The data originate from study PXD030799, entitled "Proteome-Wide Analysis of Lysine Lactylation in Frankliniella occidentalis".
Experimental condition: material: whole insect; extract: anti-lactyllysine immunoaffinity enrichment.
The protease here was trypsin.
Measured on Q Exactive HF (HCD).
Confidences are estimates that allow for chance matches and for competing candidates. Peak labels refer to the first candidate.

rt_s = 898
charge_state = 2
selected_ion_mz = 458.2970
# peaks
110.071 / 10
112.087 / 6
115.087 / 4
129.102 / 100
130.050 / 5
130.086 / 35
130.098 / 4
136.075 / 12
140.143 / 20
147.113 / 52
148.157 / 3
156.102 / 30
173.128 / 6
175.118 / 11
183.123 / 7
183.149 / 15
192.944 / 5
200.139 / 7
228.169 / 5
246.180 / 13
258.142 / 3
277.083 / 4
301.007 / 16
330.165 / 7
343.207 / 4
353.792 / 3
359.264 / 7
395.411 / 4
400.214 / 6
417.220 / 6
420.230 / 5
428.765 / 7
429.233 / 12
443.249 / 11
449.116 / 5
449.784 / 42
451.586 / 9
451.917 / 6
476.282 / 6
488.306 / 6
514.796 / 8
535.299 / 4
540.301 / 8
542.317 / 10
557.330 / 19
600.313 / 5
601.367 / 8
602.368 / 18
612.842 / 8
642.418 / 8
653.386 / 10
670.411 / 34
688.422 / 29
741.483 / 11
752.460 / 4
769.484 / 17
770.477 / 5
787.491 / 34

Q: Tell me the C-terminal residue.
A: K = lysine.

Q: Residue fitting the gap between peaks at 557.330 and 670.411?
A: The observed gap, 113.081, agrees with the residue mass of leucine or isoleucine (L/I), 113.084.

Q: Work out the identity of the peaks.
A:
* 129.102 = y1-H2O
* 130.086 = y1-NH3
* 147.113 = y1
* 228.169 = b2
* 246.180 = y2
* 330.165 = int(K(lac)E)
* 359.264 = y3
* 429.233 = int(VK(lac)E)
* 443.249 = int(K(lac)EI)
* 449.784 = prec-NH3(2+)
* 488.306 = y4
* 540.301 = b4-NH3
* 542.317 = int(VK(lac)EI)
* 557.330 = b4
* 642.418 = a5
* 653.386 = b5-NH3
* 670.411 = b5
* 688.422 = y5
* 741.483 = a6
* 752.460 = b6-NH3
* 769.484 = b6
* 787.491 = y6

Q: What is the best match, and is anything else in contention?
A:
- KVK(lac)EIVK, good

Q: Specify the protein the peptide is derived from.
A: Heat shock protein 83 (I6YMY2, Frankliniella occidentalis), residues 195 to 201 (other genes whose proteins hold it: 3).